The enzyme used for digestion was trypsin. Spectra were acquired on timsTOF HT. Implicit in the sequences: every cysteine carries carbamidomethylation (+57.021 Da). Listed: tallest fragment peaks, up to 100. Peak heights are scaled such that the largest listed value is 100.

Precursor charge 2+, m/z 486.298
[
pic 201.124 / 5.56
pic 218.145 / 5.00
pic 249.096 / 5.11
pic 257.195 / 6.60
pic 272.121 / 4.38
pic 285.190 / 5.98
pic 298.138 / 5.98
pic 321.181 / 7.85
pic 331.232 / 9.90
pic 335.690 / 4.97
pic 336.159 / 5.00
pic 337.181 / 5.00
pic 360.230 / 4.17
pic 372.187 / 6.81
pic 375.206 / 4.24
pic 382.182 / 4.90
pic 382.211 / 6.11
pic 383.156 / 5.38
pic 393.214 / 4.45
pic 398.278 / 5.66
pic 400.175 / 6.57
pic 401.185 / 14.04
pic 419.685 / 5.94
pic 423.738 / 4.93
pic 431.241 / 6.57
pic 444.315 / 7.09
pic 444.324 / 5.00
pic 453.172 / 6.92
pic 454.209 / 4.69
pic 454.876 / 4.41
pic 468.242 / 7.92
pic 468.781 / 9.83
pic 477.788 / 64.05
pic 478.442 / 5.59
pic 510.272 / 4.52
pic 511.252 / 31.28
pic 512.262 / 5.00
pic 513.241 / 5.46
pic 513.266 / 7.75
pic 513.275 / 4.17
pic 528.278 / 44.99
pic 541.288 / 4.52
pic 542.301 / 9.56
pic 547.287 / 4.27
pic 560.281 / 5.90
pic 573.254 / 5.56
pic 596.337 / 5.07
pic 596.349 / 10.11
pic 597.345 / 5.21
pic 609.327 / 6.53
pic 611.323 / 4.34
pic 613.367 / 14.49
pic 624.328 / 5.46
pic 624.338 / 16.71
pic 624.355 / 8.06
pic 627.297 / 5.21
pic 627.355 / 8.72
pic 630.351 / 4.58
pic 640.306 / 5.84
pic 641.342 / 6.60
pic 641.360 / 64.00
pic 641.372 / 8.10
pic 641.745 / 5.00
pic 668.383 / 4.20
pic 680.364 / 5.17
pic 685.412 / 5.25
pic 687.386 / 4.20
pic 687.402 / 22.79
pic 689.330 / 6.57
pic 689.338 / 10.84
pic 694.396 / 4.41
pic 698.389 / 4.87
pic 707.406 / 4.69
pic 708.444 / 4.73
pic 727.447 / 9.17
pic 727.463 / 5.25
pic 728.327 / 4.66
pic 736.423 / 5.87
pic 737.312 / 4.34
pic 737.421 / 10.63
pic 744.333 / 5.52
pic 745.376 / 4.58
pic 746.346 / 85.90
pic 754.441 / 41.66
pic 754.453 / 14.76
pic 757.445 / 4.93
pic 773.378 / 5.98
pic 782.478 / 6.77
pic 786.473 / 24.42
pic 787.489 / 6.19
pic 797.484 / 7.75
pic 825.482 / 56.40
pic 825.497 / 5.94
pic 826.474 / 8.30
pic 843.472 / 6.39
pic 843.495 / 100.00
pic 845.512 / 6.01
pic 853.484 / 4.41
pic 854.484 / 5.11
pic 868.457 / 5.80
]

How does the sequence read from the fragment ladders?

Precursor: m/z 486.298; charge: 2+; neutral mass: 970.581 Da.

Here is the y series, read from the C-terminus and starting from water plus a proton (19.018):
y(n) 331.232: +312.214 = a gap consistent with R + R
y(n) 444.315: +113.083 = L/I
y(n) 687.402: +243.087 = maybe D + Q, or E + N, or G + W; order not shown
y(n) 786.473: +99.071 = V
y(n) 843.495: +57.022 = G
Last y ion to MH+: 128.09 = K

b series, N-terminal residue first, counted from a proton (1.007):
b(n) 285.190: +284.183 = maybe K + R; order not shown
b(n) 528.278: +243.088 = maybe D + Q, or E + N, or G + W; order not shown
b(n) 641.360: +113.082 = L/I
b(n) 754.441: +113.081 = L/I
b(n) 825.482: +71.041 = A
Mass difference, last b ion to MH+ minus H2O: 128.10 = K

Together the steps give KGV<gap 243.088>LLAK, with each open stretch written as its mass. L stands for leucine or isoleucine, which have the same mass.

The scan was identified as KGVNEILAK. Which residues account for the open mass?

- NE: calculated 243.086, observed 243.088
The whole peptide comes to 970.581 Da, against 970.581 measured.

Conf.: near certain
Peak labels:
331.232: y3 +LAK
444.315: y4 +I
687.402: y6 +NE
786.473: y7 +V
843.495: y8 +G
285.190: b3 +KGV
528.278: b5 +NE
641.360: b6 +I
321.181: b6^2
754.441: b7 +L
825.482: b8 +A
201.124: y2-NH3
335.690: y6-NH3^2
826.474: y8-NH3
382.211: b4-NH3
510.272: b5-H2O
511.252: b5-NH3
624.338: b6-NH3
736.423: b7-H2O
737.421: b7-NH3
257.195: a3
613.367: a6
797.484: a8
477.788: precursor-NH3^2